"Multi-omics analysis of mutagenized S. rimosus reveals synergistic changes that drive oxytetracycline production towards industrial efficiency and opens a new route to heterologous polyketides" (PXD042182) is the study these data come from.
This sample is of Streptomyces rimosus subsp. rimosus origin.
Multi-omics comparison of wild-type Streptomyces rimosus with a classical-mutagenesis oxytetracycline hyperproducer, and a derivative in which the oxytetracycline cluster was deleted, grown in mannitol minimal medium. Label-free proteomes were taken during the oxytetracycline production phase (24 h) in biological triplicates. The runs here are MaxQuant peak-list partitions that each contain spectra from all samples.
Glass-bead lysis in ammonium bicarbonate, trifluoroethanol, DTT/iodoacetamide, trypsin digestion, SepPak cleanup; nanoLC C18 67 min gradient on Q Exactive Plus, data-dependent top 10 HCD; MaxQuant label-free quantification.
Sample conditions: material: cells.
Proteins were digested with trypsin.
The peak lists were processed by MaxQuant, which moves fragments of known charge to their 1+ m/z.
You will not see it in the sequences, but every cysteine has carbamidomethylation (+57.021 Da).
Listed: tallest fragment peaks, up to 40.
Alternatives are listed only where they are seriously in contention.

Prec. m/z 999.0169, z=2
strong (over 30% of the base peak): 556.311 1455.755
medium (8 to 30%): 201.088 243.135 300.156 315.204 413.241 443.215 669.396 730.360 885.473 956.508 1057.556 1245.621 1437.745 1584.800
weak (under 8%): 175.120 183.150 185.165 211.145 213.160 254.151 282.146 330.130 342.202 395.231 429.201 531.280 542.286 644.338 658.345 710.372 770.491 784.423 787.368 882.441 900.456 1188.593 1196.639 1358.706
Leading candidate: EAVLEPLGMTATDLPGSPAK (near certain, 99%)
Mods: none
Formula: C87H145N21O30S
Precursor error: +0.3 ppm
Matched intensity: 82%
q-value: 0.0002
From protein: Penicillin-binding protein 4 (pbpE1, A0ABY3Z6U0)
Position in protein: 128-147
Measured neutral mass: 1996.019 Da
Order not fixed by the main ion series: E1-A2, P15-S17, P18-K20
Matched peaks: y15 at 1455.755, y6 at 556.311, b3 at 300.156, y13 at 1245.621, b2 at 201.088, y7 at 669.396, y11 at 1057.556, internal-LE at 243.135, y3 at 315.204, y9 at 885.473, y10 at 956.508, b4 at 413.241, y15-H2O at 1437.745, y16 at 1584.800, b3-H2O at 282.146, y12 at 1188.593, internal-VL at 213.160, internal-PL-CO at 183.150, b5 at 542.286, internal-VL-CO at 185.165, y8 at 784.423, internal-VLE at 342.202, y14 at 1358.706, internal-PL at 211.145, b4-H2O at 395.231